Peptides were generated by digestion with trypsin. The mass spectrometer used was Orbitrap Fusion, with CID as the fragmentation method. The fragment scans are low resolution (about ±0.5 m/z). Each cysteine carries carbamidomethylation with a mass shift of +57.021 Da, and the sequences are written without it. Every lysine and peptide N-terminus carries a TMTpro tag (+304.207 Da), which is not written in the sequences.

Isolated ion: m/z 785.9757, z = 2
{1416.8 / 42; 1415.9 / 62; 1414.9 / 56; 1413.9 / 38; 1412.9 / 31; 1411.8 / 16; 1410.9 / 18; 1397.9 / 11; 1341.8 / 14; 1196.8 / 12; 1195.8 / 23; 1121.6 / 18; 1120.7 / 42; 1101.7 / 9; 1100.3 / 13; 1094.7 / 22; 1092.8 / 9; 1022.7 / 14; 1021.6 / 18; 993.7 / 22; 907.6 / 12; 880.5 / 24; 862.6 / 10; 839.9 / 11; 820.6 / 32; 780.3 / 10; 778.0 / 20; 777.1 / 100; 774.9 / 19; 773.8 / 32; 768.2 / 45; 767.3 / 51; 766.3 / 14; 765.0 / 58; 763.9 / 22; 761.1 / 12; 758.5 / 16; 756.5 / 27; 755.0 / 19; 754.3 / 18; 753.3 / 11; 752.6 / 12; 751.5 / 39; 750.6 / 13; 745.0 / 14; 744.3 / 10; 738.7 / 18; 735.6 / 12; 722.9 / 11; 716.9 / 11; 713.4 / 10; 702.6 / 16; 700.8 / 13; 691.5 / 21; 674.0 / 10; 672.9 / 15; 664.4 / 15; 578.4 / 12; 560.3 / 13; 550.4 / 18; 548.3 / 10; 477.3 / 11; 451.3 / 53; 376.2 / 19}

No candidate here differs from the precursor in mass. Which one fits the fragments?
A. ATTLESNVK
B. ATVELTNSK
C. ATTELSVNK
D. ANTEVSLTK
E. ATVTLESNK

A, ATTLESNVK. b and y ions with a match: 17 for A, 8 for B, 13 for C, 5 for D and 7 for E.

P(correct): 99%
Assignments:
  451.3 y1
  664.4 y3
  751.5 y4
  880.5 y5
  993.7 y6
  1094.7 y7
  1195.8 y8
  376.2 b1
  477.3 b2
  578.4 b3
  691.5 b4
  820.6 b5
  907.6 b6
  1021.6 b7
  1120.7 b8
  560.3 b3-H2O
  550.4 a3 or y2
  777.1 precursor-H2O++
  752.6 y4 isotope
  1022.7 b7 isotope
  1121.6 b8 isotope
  1196.8 y8 isotope